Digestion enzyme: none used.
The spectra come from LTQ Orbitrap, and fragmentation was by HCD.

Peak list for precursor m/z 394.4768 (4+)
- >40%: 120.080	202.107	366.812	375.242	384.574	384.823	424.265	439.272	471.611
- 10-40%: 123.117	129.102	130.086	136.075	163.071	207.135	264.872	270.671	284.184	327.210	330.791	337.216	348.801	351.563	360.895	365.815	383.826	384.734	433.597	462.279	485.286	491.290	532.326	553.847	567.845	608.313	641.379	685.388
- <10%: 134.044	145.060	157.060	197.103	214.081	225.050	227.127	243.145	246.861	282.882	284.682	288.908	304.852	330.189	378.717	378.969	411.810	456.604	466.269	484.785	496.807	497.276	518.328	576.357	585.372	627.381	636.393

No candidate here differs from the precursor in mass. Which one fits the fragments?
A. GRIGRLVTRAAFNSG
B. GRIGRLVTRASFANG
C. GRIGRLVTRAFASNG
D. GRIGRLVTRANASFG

Chosen: A (GRIGRLVTRAAFNSG). b and y ions matched: 9 for A, 4 for B, 5 for C and 4 for D.

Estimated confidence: 99%
Marked peaks:
120.080,immonium F
145.060,y2-H2O
163.071,y2
197.103,b2-NH3
270.671,b5^2
327.210,b3
337.216,b9^3
360.895,b10^3
384.574,b11^3
433.597,b12^3
471.611,b13^3
496.807,b9-NH3^2
532.326,b10-NH3^2
567.845,b11-NH3^2
576.357,b11^2
636.393,b6-NH3
641.379,b12-NH3^2